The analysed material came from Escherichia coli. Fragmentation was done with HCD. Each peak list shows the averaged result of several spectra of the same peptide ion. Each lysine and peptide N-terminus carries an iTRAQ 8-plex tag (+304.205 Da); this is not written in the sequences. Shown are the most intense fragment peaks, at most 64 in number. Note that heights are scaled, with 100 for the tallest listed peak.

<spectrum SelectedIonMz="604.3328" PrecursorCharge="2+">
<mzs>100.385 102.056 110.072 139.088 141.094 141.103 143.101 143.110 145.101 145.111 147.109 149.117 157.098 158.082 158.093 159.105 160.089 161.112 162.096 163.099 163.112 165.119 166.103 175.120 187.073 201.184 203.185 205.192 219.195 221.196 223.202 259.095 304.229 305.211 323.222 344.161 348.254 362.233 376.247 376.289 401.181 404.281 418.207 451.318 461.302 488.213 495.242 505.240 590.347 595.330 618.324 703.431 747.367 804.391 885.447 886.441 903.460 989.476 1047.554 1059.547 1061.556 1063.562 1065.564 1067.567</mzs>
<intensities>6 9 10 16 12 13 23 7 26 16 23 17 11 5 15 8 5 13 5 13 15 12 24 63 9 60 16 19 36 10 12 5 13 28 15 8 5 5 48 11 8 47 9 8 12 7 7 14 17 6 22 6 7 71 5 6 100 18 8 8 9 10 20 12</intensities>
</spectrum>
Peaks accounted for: 175.12 (y1 +R), 418.21 (y4 +GGE), 505.24 (y5 +S), 618.32 (y6 +L), 747.37 (y7 +E), 804.39 (y8 +G), 404.28 (b1 +V), 461.30 (b2 +G), 590.35 (b3 +E), 703.43 (b4 +L), 158.09 (y1-NH3), 344.16 (y3-NH3), 401.18 (y4-NH3), 488.21 (y5-NH3), 376.29 (a1), 595.33 (precursor-H2O 2+), 102.06 (Imm-E), 305.21 (tag ion)
Candidate sequences: {"VGELSGGER": 0.99}
Calculated monoisotopic mass: 1206.6511 Da
Backbone bonds with an ion: 6 of 8
Protein's organism: Escherichia coli
Order taken from the database: G6-E8